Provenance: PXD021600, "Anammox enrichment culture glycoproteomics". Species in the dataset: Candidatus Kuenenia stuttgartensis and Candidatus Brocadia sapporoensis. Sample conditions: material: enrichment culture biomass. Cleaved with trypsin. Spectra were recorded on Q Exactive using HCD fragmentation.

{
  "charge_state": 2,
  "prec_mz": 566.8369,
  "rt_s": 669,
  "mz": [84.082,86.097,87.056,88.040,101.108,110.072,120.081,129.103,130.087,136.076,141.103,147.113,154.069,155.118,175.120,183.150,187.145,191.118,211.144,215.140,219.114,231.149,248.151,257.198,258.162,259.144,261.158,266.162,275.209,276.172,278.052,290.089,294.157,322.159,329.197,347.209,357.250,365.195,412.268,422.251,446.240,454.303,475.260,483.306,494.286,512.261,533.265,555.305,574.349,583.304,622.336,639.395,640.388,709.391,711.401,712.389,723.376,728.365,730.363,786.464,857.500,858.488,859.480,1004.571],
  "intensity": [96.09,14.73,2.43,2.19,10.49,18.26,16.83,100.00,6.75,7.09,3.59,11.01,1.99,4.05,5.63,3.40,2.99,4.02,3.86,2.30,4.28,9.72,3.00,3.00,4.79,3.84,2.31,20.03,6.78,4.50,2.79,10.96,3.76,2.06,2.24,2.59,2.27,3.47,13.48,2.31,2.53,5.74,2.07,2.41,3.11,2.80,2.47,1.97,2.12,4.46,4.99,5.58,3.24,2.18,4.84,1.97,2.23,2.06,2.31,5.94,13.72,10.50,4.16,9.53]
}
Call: KFAFAGVHKK (confidence 0.99)
PTMs: none | Chemical formula: C55H85N15O11 | Calculated mass: 1131.6553 Da | Backbone bonds with an ion: 8 of 9 | Source protein: Hydrazine synthase subunit alpha (kuste2861, Q1Q0T2) | Protein positions: 117-126 | Organism: Kuenenia stuttgartiensis | Residues the ladder does not order: A5-G6
Assigned peaks: 147.113: y1; 275.209: y2; 412.268: y3; 639.395: y6; 786.464: y7; 857.500: y8; 1004.571: y9; 276.172: b2; 347.209: b3; 622.336: b6; 129.103: y1-18; 130.087: y1-17; 257.198: y2-18; 258.162: b2-18; 259.144: b2-17; 329.197: b3-18; 101.108: a1; 294.157: internal GVH; 365.195: internal AGVH; 422.251: internal GVHK; 84.082: K-17 immonium; 110.072: H immonium; 120.081: F immonium